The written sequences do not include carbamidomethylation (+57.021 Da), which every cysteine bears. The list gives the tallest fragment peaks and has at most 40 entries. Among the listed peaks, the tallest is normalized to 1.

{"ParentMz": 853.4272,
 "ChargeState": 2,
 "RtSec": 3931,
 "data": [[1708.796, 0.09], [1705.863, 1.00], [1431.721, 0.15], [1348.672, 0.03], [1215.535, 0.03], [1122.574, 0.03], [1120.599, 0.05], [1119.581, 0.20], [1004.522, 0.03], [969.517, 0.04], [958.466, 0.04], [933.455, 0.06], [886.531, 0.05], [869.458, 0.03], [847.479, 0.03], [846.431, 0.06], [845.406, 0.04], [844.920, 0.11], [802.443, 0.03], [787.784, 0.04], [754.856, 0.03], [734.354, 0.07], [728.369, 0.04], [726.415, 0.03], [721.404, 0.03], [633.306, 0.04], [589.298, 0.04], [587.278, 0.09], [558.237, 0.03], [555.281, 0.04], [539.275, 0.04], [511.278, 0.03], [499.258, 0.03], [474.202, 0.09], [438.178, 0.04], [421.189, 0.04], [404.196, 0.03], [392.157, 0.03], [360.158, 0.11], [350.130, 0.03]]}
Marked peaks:
360.158  b3
474.202  b4
587.278  b5
844.920  precursor-NH3++
1004.522  y9-H2O
1119.581  y10
1705.863  precursor
Possible sequences: {"DLMNIPEGATFVDRK": 0.60}

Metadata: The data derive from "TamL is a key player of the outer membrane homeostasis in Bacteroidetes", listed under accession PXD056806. Species sampled: Flavobacterium johnsoniae. Conditions of this sample: medium: CYE medium. Proteolysis: trypsin. MS used: timsTOF Pro.